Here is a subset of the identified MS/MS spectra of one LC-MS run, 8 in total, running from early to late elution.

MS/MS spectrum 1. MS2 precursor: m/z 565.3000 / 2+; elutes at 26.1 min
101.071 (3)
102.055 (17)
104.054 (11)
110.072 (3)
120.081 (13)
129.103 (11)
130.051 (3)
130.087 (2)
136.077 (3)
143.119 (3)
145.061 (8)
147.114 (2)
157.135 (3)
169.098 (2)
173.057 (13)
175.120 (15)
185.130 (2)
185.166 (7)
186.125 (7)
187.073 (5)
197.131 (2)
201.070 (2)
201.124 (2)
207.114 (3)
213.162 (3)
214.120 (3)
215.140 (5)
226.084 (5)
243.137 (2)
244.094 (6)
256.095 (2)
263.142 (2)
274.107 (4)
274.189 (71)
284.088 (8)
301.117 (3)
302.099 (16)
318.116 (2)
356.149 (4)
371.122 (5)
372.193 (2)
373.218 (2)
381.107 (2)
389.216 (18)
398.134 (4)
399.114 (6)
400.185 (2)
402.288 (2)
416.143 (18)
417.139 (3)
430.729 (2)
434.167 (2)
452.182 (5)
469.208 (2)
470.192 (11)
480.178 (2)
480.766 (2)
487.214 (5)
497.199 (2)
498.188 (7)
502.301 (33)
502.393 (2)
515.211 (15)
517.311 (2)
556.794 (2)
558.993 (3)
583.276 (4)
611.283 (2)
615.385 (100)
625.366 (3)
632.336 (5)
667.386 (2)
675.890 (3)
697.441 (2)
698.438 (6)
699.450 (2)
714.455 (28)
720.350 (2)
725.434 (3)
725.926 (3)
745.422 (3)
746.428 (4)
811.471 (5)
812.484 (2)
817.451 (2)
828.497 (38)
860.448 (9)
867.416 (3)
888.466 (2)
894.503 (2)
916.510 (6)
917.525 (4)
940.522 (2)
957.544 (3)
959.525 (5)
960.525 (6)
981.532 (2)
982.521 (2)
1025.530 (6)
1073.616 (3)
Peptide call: DGENVLLDVR 99%
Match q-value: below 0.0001; Organism: Acididesulfobacillus acetoxydans
Explained peaks:
175.120 y1
274.189 y2
389.216 y3
502.301 y4
615.385 y5
714.455 y6
828.497 y7
957.544 y8
173.057 b2
302.099 b3
416.143 b4
515.211 b5
372.193 y3-NH3
811.471 y7-NH3
940.522 y8-NH3
284.088 b3-H2O
398.134 b4-H2O
399.114 b4-NH3
497.199 b5-H2O
498.188 b5-NH3
145.061 a2
274.107 a3
487.214 a5
185.166 internal VL-CO
186.125 internal NV-CO
187.073 internal GE
213.162 internal VL
214.120 internal NV
226.084 internal EN-H2O
244.094 internal EN
301.117 internal GEN
400.185 internal GENV
102.055 Imm-E

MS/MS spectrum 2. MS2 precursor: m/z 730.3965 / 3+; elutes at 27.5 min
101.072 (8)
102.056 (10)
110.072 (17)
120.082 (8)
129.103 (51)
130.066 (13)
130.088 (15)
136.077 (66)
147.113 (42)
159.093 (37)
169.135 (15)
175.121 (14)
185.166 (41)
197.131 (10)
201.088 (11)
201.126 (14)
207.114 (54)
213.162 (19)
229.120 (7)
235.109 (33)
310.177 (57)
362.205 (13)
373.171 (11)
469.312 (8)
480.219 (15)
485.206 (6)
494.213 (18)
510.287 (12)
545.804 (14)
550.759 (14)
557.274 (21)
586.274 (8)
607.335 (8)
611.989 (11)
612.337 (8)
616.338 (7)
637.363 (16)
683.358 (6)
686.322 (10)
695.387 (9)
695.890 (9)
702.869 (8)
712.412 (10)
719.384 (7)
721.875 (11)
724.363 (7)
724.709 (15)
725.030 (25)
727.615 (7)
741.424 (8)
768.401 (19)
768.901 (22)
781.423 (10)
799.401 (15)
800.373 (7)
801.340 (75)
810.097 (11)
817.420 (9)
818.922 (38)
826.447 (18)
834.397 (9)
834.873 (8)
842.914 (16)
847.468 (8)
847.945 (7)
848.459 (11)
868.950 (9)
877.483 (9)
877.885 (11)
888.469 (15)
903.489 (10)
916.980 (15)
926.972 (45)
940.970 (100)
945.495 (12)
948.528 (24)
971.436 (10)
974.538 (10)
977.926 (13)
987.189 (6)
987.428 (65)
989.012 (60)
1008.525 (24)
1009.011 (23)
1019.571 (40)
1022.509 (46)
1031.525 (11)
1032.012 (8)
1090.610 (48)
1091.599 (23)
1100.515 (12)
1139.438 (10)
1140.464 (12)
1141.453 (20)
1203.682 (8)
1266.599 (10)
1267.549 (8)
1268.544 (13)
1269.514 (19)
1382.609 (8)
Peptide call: LVSGPVTGLVGGSADRFVDGSAK 90%
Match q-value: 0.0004; Organism: Acididesulfobacillus acetoxydans
Explained peaks:
147.113 y1
362.205 y4
1266.599 y13
768.401 y16²⁺
818.922 y17²⁺
916.980 y19²⁺
945.495 y20²⁺
989.012 y21²⁺
213.162 b2
129.103 y1-H2O
130.088 y1-NH3
201.126 y2-NH3
848.459 b18-NH3²⁺
185.166 a2
724.709 p-NH3³⁺
120.082 Imm-F
768.901 y16²⁺ 13C
Further peaks fit a co-eluting peptide: RDGLDEDWLAAAQRSPVYK, 3+, precursor 730.71. Ions: y2 310.177, b5 557.274, b7 801.340, y8 948.528, b8 987.428, y9 1019.571, y10 1090.610

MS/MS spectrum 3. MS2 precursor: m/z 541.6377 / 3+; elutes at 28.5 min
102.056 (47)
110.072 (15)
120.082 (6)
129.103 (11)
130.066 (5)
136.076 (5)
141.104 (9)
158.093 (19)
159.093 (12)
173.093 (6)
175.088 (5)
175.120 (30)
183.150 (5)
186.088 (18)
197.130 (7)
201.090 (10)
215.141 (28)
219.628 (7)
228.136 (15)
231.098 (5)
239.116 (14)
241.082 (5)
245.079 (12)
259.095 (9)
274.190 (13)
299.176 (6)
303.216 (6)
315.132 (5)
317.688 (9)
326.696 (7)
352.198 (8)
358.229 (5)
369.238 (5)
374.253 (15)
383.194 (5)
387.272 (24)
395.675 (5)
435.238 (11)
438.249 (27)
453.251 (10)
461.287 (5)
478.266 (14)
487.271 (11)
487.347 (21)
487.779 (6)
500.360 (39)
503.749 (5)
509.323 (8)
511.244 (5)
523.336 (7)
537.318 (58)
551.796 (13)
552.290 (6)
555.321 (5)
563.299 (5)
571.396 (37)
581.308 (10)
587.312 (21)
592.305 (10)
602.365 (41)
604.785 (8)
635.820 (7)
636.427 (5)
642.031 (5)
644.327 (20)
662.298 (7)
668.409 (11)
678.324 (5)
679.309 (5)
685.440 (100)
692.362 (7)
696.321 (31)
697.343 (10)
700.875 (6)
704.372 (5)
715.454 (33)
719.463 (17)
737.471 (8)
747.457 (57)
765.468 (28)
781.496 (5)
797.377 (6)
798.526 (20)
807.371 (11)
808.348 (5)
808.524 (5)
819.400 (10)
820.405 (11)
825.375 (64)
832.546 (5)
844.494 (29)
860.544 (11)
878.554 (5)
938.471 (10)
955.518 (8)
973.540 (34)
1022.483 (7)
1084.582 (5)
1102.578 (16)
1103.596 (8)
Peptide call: HTLTQDEINALLVR 99%
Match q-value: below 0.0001; Organism: Acididesulfobacillus acetoxydans
Explained peaks:
175.120 y1
274.190 y2
387.272 y3
500.360 y4
571.396 y5
685.440 y6
798.526 y7
239.116 b2
352.198 b3
453.251 b4
581.308 b5
825.375 b7
938.471 b8
158.093 y1-NH3
668.409 y6-NH3
781.496 y7-NH3
435.238 b4-H2O
563.299 b5-H2O
678.324 b6-H2O
679.309 b6-NH3
807.371 b7-H2O
808.348 b7-NH3
102.056 Imm-E
110.072 Imm-H
Further peaks fit a co-eluting peptide: EIGRVPLLNAEEEIDLAKR, 4+, precursor 542.06. Ions: y2 303.216, y3 374.253, y5 602.365, y6 715.454, b7 765.468, y7 844.494, b8 878.554, y8 973.540, y9 1102.578

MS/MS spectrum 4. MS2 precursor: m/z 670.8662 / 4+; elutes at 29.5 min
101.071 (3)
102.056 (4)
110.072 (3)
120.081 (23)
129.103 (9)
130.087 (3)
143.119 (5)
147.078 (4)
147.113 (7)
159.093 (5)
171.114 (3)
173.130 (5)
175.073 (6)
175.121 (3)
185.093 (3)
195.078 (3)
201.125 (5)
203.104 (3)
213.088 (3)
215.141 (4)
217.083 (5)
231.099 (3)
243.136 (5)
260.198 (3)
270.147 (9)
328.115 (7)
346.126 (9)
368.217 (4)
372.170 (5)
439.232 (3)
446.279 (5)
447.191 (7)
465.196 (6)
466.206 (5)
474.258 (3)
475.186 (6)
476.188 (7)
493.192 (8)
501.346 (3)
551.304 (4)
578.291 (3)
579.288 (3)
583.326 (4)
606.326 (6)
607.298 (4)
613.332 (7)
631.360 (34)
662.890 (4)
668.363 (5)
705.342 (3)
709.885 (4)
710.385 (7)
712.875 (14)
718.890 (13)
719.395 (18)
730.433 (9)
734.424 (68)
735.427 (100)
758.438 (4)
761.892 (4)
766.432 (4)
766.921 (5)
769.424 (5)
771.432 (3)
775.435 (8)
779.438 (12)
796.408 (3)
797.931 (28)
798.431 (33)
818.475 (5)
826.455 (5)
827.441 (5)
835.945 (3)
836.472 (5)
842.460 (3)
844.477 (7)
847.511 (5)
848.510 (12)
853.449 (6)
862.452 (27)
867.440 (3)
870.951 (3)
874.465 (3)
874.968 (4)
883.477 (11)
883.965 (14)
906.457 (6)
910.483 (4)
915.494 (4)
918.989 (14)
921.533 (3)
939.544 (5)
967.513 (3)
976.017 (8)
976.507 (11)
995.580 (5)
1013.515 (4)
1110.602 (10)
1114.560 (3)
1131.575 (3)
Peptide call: GIFHKDKLPNGQTLTDANVGQWIK 99%
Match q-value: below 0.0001; Organism: Acididesulfobacillus acetoxydans
Explained peaks:
147.113 y1
260.198 y2
446.279 y3
631.360 y5
730.433 y6
844.477 y7
915.494 y8
1131.575 y10
171.114 b2
583.326 b5
826.455 b7
939.544 b8
668.363 b12²⁺
718.890 b13²⁺
775.435 b14²⁺
883.477 b16²⁺
918.989 b17²⁺
976.017 b18²⁺
129.103 y1-H2O
130.087 y1-NH3
827.441 y7-NH3
1013.515 y9-NH3
1114.560 y10-NH3
862.452 y16-H2O²⁺
921.533 b8-H2O
709.885 b13-H2O²⁺
710.385 b13-NH3²⁺
766.432 b14-H2O²⁺
766.921 b14-NH3²⁺
874.465 b16-H2O²⁺
874.968 b16-NH3²⁺
910.483 b17-NH3²⁺
967.513 b18-NH3²⁺
143.119 a2
372.170 internal GQW
101.071 Imm-Q
110.072 Imm-H
120.081 Imm-F
159.093 Imm-W
719.395 b13²⁺ 13C
Further peaks fit a co-eluting peptide: ETDFIPVVTYR, 2+, precursor 670.35. Ions: y1 175.121, b2 231.099, b3 346.126, y3 439.232, b4 493.192, y6 734.424, y7 847.511

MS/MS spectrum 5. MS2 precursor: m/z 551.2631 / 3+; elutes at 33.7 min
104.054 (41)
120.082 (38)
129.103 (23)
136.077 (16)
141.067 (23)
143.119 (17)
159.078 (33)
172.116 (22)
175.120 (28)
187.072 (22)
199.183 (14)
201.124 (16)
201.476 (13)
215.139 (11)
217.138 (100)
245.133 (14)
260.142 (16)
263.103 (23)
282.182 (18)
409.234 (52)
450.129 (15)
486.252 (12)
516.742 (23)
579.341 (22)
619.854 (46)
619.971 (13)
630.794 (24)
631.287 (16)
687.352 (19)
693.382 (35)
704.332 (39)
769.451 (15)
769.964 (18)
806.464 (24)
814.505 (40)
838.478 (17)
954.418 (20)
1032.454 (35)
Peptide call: MIFDLTEDHIMMR 90%
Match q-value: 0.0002; Organism: Acididesulfobacillus acetoxydans
Explained peaks:
175.120 y1
687.352 y5
1032.454 y8
516.742 y8²⁺
630.794 y10²⁺
704.332 y11²⁺
245.133 b2
217.138 a2
104.054 Imm-M
120.082 Imm-F

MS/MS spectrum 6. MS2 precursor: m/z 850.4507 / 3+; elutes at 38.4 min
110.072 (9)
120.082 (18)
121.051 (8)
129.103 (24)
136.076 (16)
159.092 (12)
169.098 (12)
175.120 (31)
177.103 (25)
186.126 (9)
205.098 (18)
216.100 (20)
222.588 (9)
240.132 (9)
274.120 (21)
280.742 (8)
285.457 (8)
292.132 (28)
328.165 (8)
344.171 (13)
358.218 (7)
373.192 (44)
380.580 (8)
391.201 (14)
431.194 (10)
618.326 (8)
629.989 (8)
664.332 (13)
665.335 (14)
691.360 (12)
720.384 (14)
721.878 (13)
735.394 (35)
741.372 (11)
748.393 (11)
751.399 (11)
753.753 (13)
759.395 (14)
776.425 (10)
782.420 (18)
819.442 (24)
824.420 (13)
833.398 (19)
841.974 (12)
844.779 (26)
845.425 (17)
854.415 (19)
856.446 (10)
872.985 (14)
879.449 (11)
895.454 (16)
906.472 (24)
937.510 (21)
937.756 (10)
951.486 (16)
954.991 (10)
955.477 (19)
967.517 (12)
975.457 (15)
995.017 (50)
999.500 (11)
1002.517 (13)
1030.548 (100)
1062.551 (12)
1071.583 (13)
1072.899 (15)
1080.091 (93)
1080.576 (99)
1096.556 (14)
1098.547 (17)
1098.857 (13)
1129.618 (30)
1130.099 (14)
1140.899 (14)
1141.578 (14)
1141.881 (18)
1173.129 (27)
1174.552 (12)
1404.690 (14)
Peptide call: GFSVVADEIRKLAEQSSQSTAGIR 90%
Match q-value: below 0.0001; Organism: Acididesulfobacillus acetoxydans
Explained peaks:
175.120 y1
819.442 y8
906.472 y9
872.985 y16²⁺
937.510 y17²⁺
995.017 y18²⁺
1030.548 y19²⁺
1080.091 y20²⁺
1129.618 y21²⁺
1173.129 y22²⁺
782.420 y22³⁺
205.098 b2
292.132 b3
391.201 b4
665.335 y13-H2O²⁺
1071.583 y20-NH3²⁺
274.120 b3-H2O
373.192 b4-H2O
177.103 a2
844.779 p-NH3³⁺
216.100 internal QS
431.194 internal QSSQ
120.082 Imm-F

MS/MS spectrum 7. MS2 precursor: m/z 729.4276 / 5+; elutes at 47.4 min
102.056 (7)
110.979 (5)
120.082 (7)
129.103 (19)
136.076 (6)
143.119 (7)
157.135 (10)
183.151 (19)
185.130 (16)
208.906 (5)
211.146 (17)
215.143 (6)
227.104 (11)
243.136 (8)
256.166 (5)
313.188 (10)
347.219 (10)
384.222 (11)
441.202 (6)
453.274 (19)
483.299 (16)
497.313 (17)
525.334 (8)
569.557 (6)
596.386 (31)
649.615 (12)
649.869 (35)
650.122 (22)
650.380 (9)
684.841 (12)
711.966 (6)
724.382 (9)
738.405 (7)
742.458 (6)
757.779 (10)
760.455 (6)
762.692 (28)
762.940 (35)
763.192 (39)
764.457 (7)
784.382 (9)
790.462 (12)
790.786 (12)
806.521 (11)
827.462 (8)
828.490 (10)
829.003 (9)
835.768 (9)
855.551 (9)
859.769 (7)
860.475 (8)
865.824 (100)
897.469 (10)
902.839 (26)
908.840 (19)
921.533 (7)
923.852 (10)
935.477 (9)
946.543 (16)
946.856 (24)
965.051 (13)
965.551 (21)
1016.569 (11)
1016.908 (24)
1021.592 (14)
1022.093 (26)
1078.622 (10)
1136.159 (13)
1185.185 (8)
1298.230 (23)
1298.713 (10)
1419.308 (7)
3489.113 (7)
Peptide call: IAAAGLVPIIEPEVDILSADKAESERLLKAEILR 90%
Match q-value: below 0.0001; Organism: Acididesulfobacillus acetoxydans
Explained peaks:
764.457 y13²⁺
828.490 y14²⁺
921.533 y16²⁺
965.051 y17²⁺
1021.592 y18²⁺
1185.185 y21²⁺
790.462 y21³⁺
1298.230 y23²⁺
865.824 y23³⁺
908.840 y24³⁺
1419.308 y25²⁺
946.543 y25³⁺
1016.569 y27³⁺
185.130 b2
256.166 b3
384.222 b5
497.313 b6
596.386 b7
806.521 b9
157.135 a2
313.188 internal AAGL
441.202 internal PEVD
453.274 internal PIIE
102.056 Imm-E
965.551 y17²⁺ 13C
1016.908 y27³⁺ 13C
1022.093 y18²⁺ 13C

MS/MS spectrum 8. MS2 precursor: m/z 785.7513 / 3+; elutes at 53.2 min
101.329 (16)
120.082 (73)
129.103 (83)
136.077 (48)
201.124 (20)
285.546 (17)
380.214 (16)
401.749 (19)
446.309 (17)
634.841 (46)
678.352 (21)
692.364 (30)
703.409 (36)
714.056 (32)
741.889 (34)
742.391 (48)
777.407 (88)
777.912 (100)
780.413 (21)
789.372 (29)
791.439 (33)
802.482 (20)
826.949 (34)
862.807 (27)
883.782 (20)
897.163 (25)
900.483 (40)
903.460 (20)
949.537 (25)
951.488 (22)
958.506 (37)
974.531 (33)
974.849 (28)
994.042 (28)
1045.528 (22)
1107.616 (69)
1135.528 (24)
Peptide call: SEKSDELFQALGTFVETLKGR 90%
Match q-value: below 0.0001; Organism: Acididesulfobacillus acetoxydans
Explained peaks:
703.409 y6
802.482 y7
401.749 y7²⁺
949.537 y8
1107.616 y10
789.372 b7
1135.528 b10
120.082 Imm-F

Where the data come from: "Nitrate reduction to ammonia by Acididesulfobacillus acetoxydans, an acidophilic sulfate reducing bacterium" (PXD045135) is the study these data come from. The sample originates from Acididesulfobacillus acetoxydans. Sample conditions: strain: DSM 29876; material: cells; medium: anoxic basal medium with glycerol and yeast extract; time: mid-exponential phase; treatment: nitrate as electron acceptor (20 mM nitrate). Digestion protease: trypsin. Tandem mass spectra were obtained on Orbitrap Exploris 480 by means of HCD fragmentation.